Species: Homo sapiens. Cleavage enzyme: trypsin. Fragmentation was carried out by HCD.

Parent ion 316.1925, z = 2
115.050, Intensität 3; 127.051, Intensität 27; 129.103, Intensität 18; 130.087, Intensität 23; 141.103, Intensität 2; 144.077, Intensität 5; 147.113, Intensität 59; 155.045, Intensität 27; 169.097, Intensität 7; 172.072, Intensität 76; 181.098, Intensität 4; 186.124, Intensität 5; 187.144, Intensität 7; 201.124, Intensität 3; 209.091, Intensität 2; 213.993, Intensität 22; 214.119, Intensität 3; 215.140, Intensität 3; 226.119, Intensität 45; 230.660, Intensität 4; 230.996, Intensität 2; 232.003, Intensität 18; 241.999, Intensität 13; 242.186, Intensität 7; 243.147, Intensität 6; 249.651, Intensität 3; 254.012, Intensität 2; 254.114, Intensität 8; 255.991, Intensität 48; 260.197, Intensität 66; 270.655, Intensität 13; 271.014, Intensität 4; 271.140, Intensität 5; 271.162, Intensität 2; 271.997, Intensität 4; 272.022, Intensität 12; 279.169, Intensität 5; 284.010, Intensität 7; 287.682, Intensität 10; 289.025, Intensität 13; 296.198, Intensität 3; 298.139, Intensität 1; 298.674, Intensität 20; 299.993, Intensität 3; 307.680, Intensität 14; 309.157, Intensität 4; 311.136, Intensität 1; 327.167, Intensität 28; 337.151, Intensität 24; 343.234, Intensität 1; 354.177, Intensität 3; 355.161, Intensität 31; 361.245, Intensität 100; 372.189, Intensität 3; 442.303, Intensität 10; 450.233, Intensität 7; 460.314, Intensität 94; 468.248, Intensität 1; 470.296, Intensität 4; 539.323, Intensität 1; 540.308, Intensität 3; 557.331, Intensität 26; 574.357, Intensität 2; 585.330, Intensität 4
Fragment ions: 147.113 -> y1 +K | 260.197 -> y2 +L | 361.245 -> y3 +T | 460.314 -> y4 +V | 230.660 -> y4 2+ | 574.357 -> y5 +N | 287.682 -> y5 2+ | 172.072 -> b2 +GN | 271.140 -> b3 +V | 372.189 -> b4 +T | 129.103 -> y1-H2O | 130.087 -> y1-NH3 | 242.186 -> y2-H2O | 343.234 -> y3-H2O | 442.303 -> y4-H2O | 557.331 -> y5-NH3 | 279.169 -> y5-NH3 2+ | 155.045 -> b2-NH3 | 254.114 -> b3-NH3 | 354.177 -> b4-H2O | 355.161 -> b4-NH3 | 468.248 -> b5-NH3 | 144.077 -> a2 | 243.147 -> a3 | 307.680 -> precursor-NH3 2+ | 186.124 -> int NV-CO | 187.144 -> int TL-CO | 201.124 -> int VT | 214.119 -> int NV | 215.140 -> int TL
Plausible peptides:
* GNVTLK (confidence 65%)
* GNVTIK (confidence 30%)
Leucine and isoleucine cannot be told apart here.
Observed mass: 630.370 Da